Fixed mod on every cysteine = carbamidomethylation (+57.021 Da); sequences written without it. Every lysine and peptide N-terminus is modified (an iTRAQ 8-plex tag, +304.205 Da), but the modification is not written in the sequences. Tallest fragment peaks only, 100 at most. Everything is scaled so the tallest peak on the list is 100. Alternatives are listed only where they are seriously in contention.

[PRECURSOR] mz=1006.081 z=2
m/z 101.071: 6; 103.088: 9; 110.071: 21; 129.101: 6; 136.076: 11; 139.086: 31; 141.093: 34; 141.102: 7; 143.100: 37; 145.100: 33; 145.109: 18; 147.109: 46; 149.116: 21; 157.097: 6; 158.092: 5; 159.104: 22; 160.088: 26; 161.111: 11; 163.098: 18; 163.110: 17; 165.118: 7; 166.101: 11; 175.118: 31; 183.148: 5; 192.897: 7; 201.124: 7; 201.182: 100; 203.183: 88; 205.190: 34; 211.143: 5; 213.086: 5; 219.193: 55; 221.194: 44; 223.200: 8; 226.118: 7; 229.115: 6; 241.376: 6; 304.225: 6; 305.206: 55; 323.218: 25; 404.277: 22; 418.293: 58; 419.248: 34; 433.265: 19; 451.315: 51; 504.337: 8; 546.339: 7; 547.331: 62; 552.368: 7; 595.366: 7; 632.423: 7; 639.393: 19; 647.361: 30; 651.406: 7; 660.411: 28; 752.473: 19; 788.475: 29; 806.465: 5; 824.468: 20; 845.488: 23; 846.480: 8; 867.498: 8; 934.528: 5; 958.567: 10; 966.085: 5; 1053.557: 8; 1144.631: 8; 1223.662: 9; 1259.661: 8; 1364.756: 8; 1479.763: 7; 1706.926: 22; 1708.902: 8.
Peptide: LEIQGIADDISTK, 0.99
Modifications: only the fixed ones | Elemental formula: C74[13C]14H151N21[15N]2O29 | Calculated monoisotopic mass: 2010.1458 Da | Bonds covered: 11 of 12 | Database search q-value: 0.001 | From protein: Cytochrome b6 (petB, B0JM94) | Residues: 19-31 | Order taken from the database: A7-D8
Identified fragments:
451.315: y1+
552.368: y2+
639.393: y3+
752.473: y4+
867.498: y5+
1053.557: y7+
1223.662: y9+
418.293: b1+
547.331: b2+
660.411: b3+
788.475: b4+
845.488: b5+
958.567: b6+
1144.631: b8+
1259.661: b9+
632.423: a3+
101.071: immonium Q
305.206: whole tag

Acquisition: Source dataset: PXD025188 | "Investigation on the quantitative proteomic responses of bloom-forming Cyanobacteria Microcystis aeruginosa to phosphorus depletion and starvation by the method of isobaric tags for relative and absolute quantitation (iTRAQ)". Sampled organism(s): Microcystis aeruginosa. The proteins underwent trypsin digestion. These are HCD spectra acquired on Q Exactive HF.